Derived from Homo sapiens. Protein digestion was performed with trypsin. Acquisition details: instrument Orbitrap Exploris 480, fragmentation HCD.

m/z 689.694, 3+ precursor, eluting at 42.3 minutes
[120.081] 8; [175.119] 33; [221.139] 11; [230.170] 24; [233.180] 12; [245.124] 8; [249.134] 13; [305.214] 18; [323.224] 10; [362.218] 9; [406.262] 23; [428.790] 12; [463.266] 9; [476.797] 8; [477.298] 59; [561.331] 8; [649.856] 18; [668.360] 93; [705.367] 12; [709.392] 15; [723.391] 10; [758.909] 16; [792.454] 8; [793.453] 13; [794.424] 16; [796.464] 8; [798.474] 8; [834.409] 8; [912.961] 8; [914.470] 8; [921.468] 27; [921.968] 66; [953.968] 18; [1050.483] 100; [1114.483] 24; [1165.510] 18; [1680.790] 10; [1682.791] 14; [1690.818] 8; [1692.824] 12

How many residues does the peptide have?
Number of residues: 13.

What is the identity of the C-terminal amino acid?
Arginine (R)

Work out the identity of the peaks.
imm F 120.081
y1 175.119
y2-NH3 245.124
tag ion 305.214
b1 406.262
b3 2+ 477.298
b6 2+ 649.856
precursor-CH4SO 3+ 668.360
y7-CH4SO 705.367
b7 2+ 723.391
b8 2+ 758.909
b9 2+ 794.424
y8-CH4SO 834.409
y10-CH4SO 1050.483
y10 1114.483
y11-CH4SO 1165.510

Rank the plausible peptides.
[+304.2071]-TK[+304.2071]N[+0.9840]SEEFAAAM[+15.9949]SR
How sure: 99%
Competing matches: none close

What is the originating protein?
Apolipoprotein B-100 (APOB, P04114), residues 116 to 128.